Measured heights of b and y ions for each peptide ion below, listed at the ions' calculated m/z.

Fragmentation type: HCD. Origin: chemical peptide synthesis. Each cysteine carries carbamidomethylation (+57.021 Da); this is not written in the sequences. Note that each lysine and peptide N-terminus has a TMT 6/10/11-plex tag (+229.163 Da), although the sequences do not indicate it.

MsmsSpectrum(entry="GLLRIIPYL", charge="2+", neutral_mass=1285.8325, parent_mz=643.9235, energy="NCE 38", moz=np.array([132.102,287.192,295.165,335.234,391.776,392.218,400.276,448.318,496.845,505.302,513.360,578.376,669.461,774.487,782.545,887.571,895.629,1000.655,1155.745]), rel_int=np.array([45,125,477,806,340,999,250,670,386,79,193,409,125,45,91,91,272,57,34]), label=["y1","b1","y2","b4^2","b5^2","y3","b2","b6^2","b7^2","y4","b3","b8^2","b4","y6","b5","y7","b6","y8","b8"])

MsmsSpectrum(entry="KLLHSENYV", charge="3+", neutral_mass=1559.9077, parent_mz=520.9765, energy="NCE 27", moz=np.array([118.086,281.150,395.193,407.302,475.831,519.347,583.869,640.890,722.422,813.596]), rel_int=np.array([90,250,20,80,260,100,320,999,160,30]), label=["y1","y2","y3","b3^2","b4^2","b5^2","b6^2","b7^2","b8^2","b3"])

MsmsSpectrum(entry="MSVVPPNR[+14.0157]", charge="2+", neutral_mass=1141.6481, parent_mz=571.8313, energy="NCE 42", moz=np.array([189.135,303.178,361.211,400.230,448.243,497.283,547.311,596.352,646.380,695.420,743.432,782.452]), rel_int=np.array([709,20,290,50,599,480,999,110,749,60,10,180]), label=["y1","y2","b1","y3","b2","y4","b3","y5","b4","y6","b5","y7"])

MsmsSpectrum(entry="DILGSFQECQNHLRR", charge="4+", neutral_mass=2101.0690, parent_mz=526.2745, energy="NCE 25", moz=np.array([175.119,345.197,412.236,414.204,458.281,463.226,492.251,511.244,556.773,571.365,620.802,628.387,694.336,715.419,737.852,766.363,862.487]), rel_int=np.array([80,60,30,60,679,120,240,70,599,240,999,280,350,370,160,739,70]), label=["y1","b1","y6^2","y9^3","b2","y10^3","y7^2","y12^3","y8^2","b3","y9^2","b4","y10^2","b5","y11^2","y12^2","b6"])

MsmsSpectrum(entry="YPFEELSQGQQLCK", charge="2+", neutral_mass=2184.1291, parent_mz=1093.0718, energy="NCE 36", moz=np.array([376.276,393.234,490.286,536.306,637.355,649.390,766.397,777.449,895.440,896.959,905.508,962.529,1008.524,1090.588,1095.556,1177.620,1223.615,1290.704,1408.695,1419.746,1548.789,1792.910]), rel_int=np.array([300,999,40,440,80,240,190,200,300,90,100,390,210,170,130,390,100,140,40,100,30,330]), label=["y1","b1","b2","y2","b3","y3","b4","y4","b5","y13^2","y5","y6","b6","y7","b7","y8","b8","y9","b10","y10","y11","y13"])

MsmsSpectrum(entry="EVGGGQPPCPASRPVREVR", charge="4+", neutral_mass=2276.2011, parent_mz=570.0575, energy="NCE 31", moz=np.array([175.119,274.187,359.213,389.563,442.907,458.281,475.258,507.609,515.303,572.324,583.841,607.316,629.346,640.339,663.857,668.681,701.704,712.383,757.404,760.909]), rel_int=np.array([20,70,40,10,20,60,90,999,100,180,200,10,260,20,80,50,10,579,649,709]), label=["y1","y2","b1","y10^3","y11^3","b2","y12^3","y13^3","b3","b4","y10^2","y17^3","b5","y18^3","y11^2","b17^3","b18^3","y12^2","b6","y13^2"])

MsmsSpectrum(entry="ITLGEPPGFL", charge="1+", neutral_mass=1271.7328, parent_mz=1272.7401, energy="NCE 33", moz=np.array([279.170,343.254,433.245,444.302,530.297,557.386,614.407,743.450,840.503,994.577,1141.646]), rel_int=np.array([20,180,140,210,999,170,240,759,130,20,30]), label=["y2","b1","y4","b2","y5","b3","b4","b5","b6","b8","b9"])

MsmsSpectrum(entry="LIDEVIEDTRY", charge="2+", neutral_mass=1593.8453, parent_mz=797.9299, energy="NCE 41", moz=np.array([182.081,338.182,343.254,439.230,456.338,554.257,571.365,683.299,700.408,707.393,796.384,799.476,895.452,912.560,1024.495,1041.603,1139.521,1156.630,1252.606,1257.678]), rel_int=np.array([20,50,400,999,140,60,420,20,450,10,20,280,40,70,100,30,30,100,40,20]), label=["y1","y2","b1","y3","b2","y4","b3","y5","b4","b10^2","y6","b5","y7","b6","y8","b7","y9","b8","y10","b9"])

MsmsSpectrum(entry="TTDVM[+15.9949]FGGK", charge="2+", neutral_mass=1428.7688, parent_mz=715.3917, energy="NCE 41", moz=np.array([331.218,376.276,432.266,433.297,490.319,547.292,637.387,646.361,793.396]), rel_int=np.array([200,110,80,110,250,999,220,230,10]), label=["b1","y1","b2","y2","y3","b3","y4","b4","b5"])

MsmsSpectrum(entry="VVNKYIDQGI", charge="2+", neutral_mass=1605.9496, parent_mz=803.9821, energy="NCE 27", moz=np.array([317.182,329.239,428.307,432.209,531.839,542.350,588.381,645.895,709.924,738.435,899.608,1175.755,1179.657,1278.725,1290.782]), rel_int=np.array([20,120,70,10,80,20,180,999,260,130,10,10,20,40,10]), label=["y3","b1","b2","y4","b5^2","b3","b6^2","b7^2","b8^2","b9^2","b4","b6","y8","y9","b7"])

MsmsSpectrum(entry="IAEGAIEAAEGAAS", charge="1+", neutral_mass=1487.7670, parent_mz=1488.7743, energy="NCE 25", moz=np.array([343.254,414.291,434.188,505.225,543.334,576.262,600.355,671.393,705.305,784.477,818.389,913.519,984.556,1055.593,1075.490,1146.527,1184.636,1241.657,1312.695,1383.732]), rel_int=np.array([190,190,10,20,430,10,100,519,30,909,20,999,869,829,30,60,969,360,799,689]), label=["b1","b2","y5","y6","b3","y7","b4","b5","y8","b6","y9","b7","b8","b9","y12","y13","b10","b11","b12","b13"])

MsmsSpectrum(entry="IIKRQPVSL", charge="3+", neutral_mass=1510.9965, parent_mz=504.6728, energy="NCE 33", moz=np.array([132.102,219.134,343.254,407.302,415.255,456.338,485.352,528.840,543.314,549.382,585.382,597.908,647.442,690.958]), rel_int=np.array([320,999,320,359,280,120,959,120,40,320,639,80,240,160]), label=["y1","y2","b1","b3^2","y4","b2","b4^2","y7^2","y5","b5^2","y8^2","b6^2","b7^2","b8^2"])

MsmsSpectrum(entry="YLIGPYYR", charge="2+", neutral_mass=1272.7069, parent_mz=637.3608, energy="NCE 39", moz=np.array([175.119,338.182,393.234,501.246,506.318,598.298,619.402,655.320,676.423,768.404,773.476,881.488,936.539,1099.603]), rel_int=np.array([859,90,719,20,779,120,519,400,999,320,20,400,310,110]), label=["y1","y2","b1","y3","b2","y4","b3","y5","b4","y6","b5","y7","b6","b7"])

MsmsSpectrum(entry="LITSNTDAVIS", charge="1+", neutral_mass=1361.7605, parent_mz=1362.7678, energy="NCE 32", moz=np.array([343.254,456.338,557.386,644.418,758.461,859.509,974.536,1045.573,1144.641,1257.725]), rel_int=np.array([300,360,250,140,180,130,999,909,819,360]), label=["b1","b2","b3","b4","b5","b6","b7","b8","b9","b10"])